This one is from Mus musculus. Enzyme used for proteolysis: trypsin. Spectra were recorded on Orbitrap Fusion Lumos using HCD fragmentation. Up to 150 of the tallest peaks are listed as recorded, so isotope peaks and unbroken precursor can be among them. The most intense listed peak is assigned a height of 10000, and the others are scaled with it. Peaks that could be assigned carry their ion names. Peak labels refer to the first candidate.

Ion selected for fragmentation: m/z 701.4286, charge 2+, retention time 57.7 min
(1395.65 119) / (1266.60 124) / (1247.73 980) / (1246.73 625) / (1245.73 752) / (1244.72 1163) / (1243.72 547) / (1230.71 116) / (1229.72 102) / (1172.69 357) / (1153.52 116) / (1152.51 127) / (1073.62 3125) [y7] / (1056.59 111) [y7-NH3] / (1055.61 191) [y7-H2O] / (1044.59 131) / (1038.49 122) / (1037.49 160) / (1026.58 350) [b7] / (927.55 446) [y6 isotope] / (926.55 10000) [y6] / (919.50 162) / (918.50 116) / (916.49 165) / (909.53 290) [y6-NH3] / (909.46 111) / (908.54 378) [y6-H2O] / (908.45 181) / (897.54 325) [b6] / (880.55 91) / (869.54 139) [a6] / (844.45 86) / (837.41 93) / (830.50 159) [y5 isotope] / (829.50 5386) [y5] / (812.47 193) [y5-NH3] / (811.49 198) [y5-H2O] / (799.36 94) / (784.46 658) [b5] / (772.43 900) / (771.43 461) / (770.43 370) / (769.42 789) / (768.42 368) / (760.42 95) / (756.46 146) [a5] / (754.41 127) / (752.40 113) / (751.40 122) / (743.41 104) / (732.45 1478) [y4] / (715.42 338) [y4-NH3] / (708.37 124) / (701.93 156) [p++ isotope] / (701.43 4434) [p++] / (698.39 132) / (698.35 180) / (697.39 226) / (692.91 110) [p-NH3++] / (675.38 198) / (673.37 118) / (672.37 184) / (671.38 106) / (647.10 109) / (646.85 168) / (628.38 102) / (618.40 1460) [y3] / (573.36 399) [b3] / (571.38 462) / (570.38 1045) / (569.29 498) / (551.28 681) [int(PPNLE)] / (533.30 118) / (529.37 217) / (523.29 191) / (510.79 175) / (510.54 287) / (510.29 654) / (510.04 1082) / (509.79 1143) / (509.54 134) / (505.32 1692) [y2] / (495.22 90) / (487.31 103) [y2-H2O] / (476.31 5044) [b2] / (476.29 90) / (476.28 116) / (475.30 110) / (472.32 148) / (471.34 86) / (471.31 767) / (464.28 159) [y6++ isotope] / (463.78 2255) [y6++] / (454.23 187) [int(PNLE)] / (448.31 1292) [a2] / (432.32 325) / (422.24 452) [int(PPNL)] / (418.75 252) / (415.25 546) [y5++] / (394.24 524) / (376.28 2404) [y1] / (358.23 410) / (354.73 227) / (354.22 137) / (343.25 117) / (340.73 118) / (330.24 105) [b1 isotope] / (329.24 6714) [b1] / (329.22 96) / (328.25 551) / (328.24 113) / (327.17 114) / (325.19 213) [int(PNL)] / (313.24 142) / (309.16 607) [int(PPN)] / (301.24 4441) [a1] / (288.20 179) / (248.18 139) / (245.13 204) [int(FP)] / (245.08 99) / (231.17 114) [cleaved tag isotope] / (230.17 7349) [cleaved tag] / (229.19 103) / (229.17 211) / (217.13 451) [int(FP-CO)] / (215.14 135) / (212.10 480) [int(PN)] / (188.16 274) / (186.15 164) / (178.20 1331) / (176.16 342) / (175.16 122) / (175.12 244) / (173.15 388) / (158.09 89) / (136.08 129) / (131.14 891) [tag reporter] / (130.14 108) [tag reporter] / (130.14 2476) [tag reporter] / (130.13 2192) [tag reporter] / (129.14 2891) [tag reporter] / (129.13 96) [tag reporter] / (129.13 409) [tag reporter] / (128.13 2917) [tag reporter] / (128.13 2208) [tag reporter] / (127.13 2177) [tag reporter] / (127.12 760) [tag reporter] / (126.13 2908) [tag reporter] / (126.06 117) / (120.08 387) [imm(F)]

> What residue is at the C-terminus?
Lysine [K].

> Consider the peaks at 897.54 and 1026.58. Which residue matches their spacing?
The match is glutamate (E): gap 129.04, residue mass 129.04.

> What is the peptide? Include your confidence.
{"(tmt)-VFPPNLEK(tmt)": 0.99}

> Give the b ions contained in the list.
b1, b2, b3, b5, b6 and b7.